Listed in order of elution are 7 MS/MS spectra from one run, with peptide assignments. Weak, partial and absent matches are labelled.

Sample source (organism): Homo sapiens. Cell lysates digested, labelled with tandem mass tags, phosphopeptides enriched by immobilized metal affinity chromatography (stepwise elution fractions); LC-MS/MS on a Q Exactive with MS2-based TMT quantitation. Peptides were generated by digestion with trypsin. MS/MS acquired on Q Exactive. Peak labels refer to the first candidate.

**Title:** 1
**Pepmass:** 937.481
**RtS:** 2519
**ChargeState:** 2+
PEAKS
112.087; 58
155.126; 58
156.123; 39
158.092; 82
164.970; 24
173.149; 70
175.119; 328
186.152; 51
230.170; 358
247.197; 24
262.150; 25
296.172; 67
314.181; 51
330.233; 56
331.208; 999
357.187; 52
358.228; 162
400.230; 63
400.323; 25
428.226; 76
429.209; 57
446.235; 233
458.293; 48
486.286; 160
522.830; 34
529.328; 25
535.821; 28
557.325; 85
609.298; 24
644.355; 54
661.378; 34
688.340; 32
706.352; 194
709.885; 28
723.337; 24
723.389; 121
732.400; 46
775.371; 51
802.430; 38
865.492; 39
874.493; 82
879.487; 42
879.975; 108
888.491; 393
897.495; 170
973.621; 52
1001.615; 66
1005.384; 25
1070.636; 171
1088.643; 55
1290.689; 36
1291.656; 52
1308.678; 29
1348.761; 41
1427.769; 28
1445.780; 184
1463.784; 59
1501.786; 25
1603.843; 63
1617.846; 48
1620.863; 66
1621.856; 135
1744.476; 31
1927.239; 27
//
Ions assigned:
| m/z | ion |
|---|---|
| 175.119 | y1 +R |
| 331.208 | y3 +GV |
| 446.235 | y4 +N[Deamidated] |
| 358.228 | b1 +[TMT6plex]-Q |
| 486.286 | b2 +Q |
| 557.325 | b3 +A |
| 644.355 | b4 +S |
| 1001.615 | b5 +K[TMT6plex] |
| 1088.643 | b6 +S |
| 158.092 | y1-NH3 |
| 314.181 | y3-NH3 |
| 428.226 | y4-H2O |
| 429.209 | y4-NH3 |
| 1070.636 | b6-H2O |
| 535.821 | b6-H2O++ |
| 706.352 | b8-NH3++ |
| 330.233 | a1 |
| 458.293 | a2 |
| 529.328 | a3 |
| 973.621 | a5 |
| 888.491 | parent-H3PO4++ |
| 112.087 | imm(R-NH3) |
| 230.170 | intact tag |
Candidate: [TMT6plex]-QQASK[TMT6plex]SPY[Phospho]N[Deamidated]GVR 80%

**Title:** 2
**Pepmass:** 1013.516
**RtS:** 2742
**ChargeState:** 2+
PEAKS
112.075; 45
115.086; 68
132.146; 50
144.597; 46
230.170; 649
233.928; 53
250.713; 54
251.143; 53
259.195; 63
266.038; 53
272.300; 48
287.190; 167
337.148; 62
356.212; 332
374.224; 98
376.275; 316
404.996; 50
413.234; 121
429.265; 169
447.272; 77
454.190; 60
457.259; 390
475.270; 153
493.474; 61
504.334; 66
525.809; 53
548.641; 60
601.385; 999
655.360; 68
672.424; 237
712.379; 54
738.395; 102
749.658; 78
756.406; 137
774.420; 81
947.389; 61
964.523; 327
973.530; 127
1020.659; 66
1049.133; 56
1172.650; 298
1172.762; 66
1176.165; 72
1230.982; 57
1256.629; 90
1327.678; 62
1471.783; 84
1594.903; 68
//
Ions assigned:
| m/z | ion |
|---|---|
| 376.275 | y1 +K[TMT6plex] |
| 504.334 | y2 +Q |
| 601.385 | y3 +P |
| 672.424 | y4 +A |
| 1172.650 | y9 |
| 287.190 | b1 +[TMT6plex]-G |
| 374.224 | b2 +S |
| 475.270 | b3 +T |
| 356.212 | b2-H2O |
| 457.259 | b3-H2O |
| 655.360 | b5-H2O |
| 756.406 | b6-H3PO4 |
| 1256.629 | b11-H3PO4 |
| 1327.678 | b12-H3PO4 |
| 259.195 | a1 |
| 447.272 | a3 |
| 964.523 | parent-H3PO4++ |
| 230.170 | intact tag |
Candidate: [TMT6plex]-GSTPTT[Phospho]PTSSQAPQK[TMT6plex] 45%; or [TMT6plex]-GSTPT[Phospho]TPTSSQAPQK[TMT6plex] 25%; or [TMT6plex]-GST[Phospho]PTTPTSSQAPQK[TMT6plex] 5%; or [TMT6plex]-GSTPTTPTSS[Phospho]QAPQK[TMT6plex] 5%
Positional isomers that this scan does not fully resolve.

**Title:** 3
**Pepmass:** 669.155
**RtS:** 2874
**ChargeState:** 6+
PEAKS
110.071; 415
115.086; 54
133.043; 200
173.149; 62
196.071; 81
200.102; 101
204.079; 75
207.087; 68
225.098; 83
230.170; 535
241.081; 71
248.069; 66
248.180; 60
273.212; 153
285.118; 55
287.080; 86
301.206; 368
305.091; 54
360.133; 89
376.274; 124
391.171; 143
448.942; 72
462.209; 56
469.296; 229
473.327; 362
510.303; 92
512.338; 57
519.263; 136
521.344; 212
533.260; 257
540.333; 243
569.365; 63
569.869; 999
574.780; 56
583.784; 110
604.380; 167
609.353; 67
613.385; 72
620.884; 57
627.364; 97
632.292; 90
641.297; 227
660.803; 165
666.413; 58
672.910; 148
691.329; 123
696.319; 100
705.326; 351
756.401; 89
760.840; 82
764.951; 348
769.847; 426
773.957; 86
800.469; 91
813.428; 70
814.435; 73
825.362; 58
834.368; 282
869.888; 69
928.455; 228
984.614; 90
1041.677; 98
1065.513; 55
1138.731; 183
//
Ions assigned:
| m/z | ion |
|---|---|
| 376.274 | y1 +K[TMT6plex] |
| 473.327 | y2 +P |
| 1041.677 | y5 +PNK[TMT6plex] |
| 521.344 | y5++ |
| 1138.731 | y6 +P |
| 569.869 | y6++ |
| 613.385 | y7++ +S |
| 773.957 | y10++ +PSH |
| 301.206 | b1 +[TMT6plex]-A |
| 469.296 | b3 +PA |
| 540.333 | b4 +A |
| 627.364 | b5 +S |
| 756.401 | b6 +E |
| 813.428 | b7 +G |
| 928.455 | b8 +N[Deamidated] |
| 1065.513 | b9 +H |
| 533.260 | b9++ |
| 604.380 | y7-H2O++ |
| 672.910 | y8-H2O++ |
| 764.951 | y10-H2O++ |
| 800.469 | y11-H2O++ |
| 609.353 | b5-H2O |
| 574.780 | b10-H3PO4++ |
| 632.292 | b11-H3PO4++ |
| 660.803 | b12-H3PO4++ |
| 696.319 | b13-H3PO4++ |
| 760.840 | b14-H3PO4++ |
| 825.362 | b15-H3PO4++ |
| 273.212 | a1 |
| 512.338 | a4 |
| 200.102 | internal-AQ |
| 207.087 | internal-SH-H2O |
| 225.098 | internal-SH |
| 248.069 | internal-SC[Carbamidomethyl] |
| 287.080 | internal-GSC[Carbamidomethyl]-H2O |
| 305.091 | internal-GSC[Carbamidomethyl] |
| 360.133 | internal-C[Carbamidomethyl]AQ |
| 666.413 | internal-PPNK[TMT6plex] |
| 110.071 | imm(H) |
| 133.043 | imm(C(cam)) |
| 230.170 | intact tag |
| 814.435 | b7 isotope |
Candidate: [TMT6plex]-APAASEGN[Deamidated]HT[Phospho]DGAEEAAGSC[Carbamidomethyl]AQAPSHSPPNK[TMT6plex]PK[TMT6plex] 90%

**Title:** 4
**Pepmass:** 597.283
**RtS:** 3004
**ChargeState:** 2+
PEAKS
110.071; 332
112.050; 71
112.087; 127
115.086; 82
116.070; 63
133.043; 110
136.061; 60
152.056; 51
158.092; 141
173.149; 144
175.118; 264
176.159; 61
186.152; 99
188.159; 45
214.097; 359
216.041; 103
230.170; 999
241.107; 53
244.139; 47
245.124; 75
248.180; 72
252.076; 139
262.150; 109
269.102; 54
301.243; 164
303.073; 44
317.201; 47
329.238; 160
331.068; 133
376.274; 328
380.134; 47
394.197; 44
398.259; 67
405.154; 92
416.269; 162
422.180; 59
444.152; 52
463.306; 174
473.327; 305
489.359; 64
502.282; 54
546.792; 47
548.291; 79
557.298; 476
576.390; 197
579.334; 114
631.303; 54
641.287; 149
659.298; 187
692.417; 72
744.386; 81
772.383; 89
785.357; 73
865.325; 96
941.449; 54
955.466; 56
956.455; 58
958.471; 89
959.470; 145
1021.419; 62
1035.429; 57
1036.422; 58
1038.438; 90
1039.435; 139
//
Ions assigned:
| m/z | ion |
|---|---|
| 175.118 | y1 +R |
| 262.150 | y2 +S |
| 422.180 | y3 +C[Carbamidomethyl] |
| 865.325 | y6 +SY[Phospho]I |
| 329.238 | b1 +[TMT6plex]-V |
| 416.269 | b2 +S |
| 659.298 | b3 +Y[Phospho] |
| 772.383 | b4 +I |
| 158.092 | y1-NH3 |
| 244.139 | y2-H2O |
| 245.124 | y2-NH3 |
| 405.154 | y3-NH3 |
| 398.259 | b2-H2O |
| 641.287 | b3-H2O |
| 301.243 | a1 |
| 631.303 | a3 |
| 744.386 | a4 |
| 548.291 | parent-H3PO4++ |
| 444.152 | internal-SY[Phospho]I |
| 112.087 | imm(R-NH3) |
| 133.043 | imm(C(cam)) |
| 216.041 | imm(Y(ph)) |
| 230.170 | intact tag |
Candidate: [TMT6plex]-VSY[Phospho]IC[Carbamidomethyl]SR 99%

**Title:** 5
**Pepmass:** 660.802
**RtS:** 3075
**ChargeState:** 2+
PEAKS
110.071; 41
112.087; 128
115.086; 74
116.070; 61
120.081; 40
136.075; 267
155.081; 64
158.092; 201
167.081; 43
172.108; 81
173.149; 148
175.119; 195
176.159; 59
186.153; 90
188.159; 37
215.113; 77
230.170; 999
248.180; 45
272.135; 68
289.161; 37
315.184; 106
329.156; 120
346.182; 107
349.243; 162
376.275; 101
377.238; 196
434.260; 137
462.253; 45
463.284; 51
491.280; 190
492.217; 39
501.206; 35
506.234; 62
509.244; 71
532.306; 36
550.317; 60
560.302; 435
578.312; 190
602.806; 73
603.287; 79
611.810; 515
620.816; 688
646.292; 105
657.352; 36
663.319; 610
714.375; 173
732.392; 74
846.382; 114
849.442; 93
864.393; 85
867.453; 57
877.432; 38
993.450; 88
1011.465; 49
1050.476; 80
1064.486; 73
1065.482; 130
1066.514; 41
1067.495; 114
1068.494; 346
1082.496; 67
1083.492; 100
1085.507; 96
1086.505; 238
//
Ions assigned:
| m/z | ion |
|---|---|
| 175.119 | y1 +R |
| 289.161 | y3 +GG |
| 346.182 | y4 +G |
| 509.244 | y5 +Y |
| 663.319 | y7 +PG |
| 377.238 | b1 +[TMT6plex]-F |
| 434.260 | b2 +G |
| 491.280 | b3 +G |
| 158.092 | y1-NH3 |
| 215.113 | y2-NH3 |
| 272.135 | y3-NH3 |
| 329.156 | y4-NH3 |
| 492.217 | y5-NH3 |
| 646.292 | y7-NH3 |
| 846.382 | y10-H3PO4 |
| 560.302 | b4-H3PO4 |
| 657.352 | b5-H3PO4 |
| 714.375 | b6-H3PO4 |
| 877.432 | b7-H3PO4 |
| 349.243 | a1 |
| 463.284 | a3 |
| 611.810 | parent-H3PO4++ |
| 155.081 | internal-PG |
| 112.087 | imm(R-NH3) |
| 120.081 | imm(F) |
| 136.075 | imm(Y) |
| 230.170 | intact tag |
Candidate: [TMT6plex]-FGGS[Phospho]PGYGGGR 99%

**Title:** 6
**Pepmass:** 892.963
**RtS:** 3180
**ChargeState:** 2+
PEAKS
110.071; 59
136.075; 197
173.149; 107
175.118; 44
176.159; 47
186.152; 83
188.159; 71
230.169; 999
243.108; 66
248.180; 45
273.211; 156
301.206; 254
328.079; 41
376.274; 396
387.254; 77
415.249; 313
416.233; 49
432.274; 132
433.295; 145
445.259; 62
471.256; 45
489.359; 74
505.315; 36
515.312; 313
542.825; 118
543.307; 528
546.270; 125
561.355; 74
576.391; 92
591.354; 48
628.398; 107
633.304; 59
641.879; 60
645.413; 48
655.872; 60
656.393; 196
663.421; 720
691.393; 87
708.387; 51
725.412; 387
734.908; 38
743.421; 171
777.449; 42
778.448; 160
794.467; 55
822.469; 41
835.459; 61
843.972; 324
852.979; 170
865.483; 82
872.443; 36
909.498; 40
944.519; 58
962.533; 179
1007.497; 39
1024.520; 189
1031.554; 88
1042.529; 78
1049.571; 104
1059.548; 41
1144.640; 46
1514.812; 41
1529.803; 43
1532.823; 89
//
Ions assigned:
| m/z | ion |
|---|---|
| 376.274 | y1 +K[TMT6plex] |
| 489.359 | y2 +L |
| 576.391 | y3 +S |
| 663.421 | y4 +S |
| 778.448 | y5 +N[Deamidated] |
| 301.206 | b1 +[TMT6plex]-A |
| 415.249 | b2 +N |
| 543.307 | b3 +Q |
| 656.393 | b4 +I |
| 743.421 | b5 +S |
| 645.413 | y4-H2O |
| 944.519 | y7-H3PO4 |
| 1031.554 | y8-H3PO4 |
| 1144.640 | y9-H3PO4 |
| 725.412 | b5-H2O |
| 822.469 | b6-H2O |
| 909.498 | b7-H3PO4 |
| 1024.520 | b8-H3PO4 |
| 273.211 | a1 |
| 387.254 | a2 |
| 515.312 | a3 |
| 628.398 | a4 |
| 843.972 | parent-H3PO4++ |
| 243.108 | internal-NQ |
| 230.169 | intact tag |
Candidate: [TMT6plex]-ANQISPS[Phospho]N[Deamidated]SSLK[TMT6plex] 90%

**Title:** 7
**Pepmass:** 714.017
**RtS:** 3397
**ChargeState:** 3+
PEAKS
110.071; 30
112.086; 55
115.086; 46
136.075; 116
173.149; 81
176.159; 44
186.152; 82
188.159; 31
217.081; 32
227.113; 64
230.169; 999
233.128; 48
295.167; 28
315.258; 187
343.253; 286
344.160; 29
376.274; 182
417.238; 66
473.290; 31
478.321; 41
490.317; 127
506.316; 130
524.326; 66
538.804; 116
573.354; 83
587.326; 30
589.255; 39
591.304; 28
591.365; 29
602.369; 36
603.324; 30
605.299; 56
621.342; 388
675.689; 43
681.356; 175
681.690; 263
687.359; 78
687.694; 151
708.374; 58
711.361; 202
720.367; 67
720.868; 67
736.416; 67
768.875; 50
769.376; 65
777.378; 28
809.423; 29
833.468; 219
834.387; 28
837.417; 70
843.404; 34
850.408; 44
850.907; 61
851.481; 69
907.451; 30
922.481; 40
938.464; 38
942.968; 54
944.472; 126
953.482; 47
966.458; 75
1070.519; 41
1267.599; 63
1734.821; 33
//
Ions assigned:
| m/z | ion |
|---|---|
| 376.274 | y1 +K[TMT6plex] |
| 490.317 | y2 +N |
| 834.387 | y4 +YT[Phospho] |
| 343.253 | b1 +[TMT6plex]-L |
| 506.316 | b2 +Y |
| 473.290 | y2-NH3 |
| 573.354 | y3-H3PO4 |
| 736.416 | y4-H3PO4 |
| 833.468 | y5-H3PO4 |
| 417.238 | y5-H3PO4++ |
| 1070.519 | y6-NH3 |
| 538.804 | y7-H3PO4++ |
| 711.361 | y10-H3PO4++ |
| 315.258 | a1 |
| 478.321 | a2 |
| 112.086 | imm(R-NH3) |
| 136.075 | imm(Y) |
| 230.169 | intact tag |
Candidate: [TMT6plex]-LYNSEESRPYT[Phospho]NK[TMT6plex] via the M+1 peak 50%; or [TMT6plex]-LYNSEES[Phospho]RPYTNK[TMT6plex] via the M+1 peak 40%
Positional isomers that this scan does not fully resolve.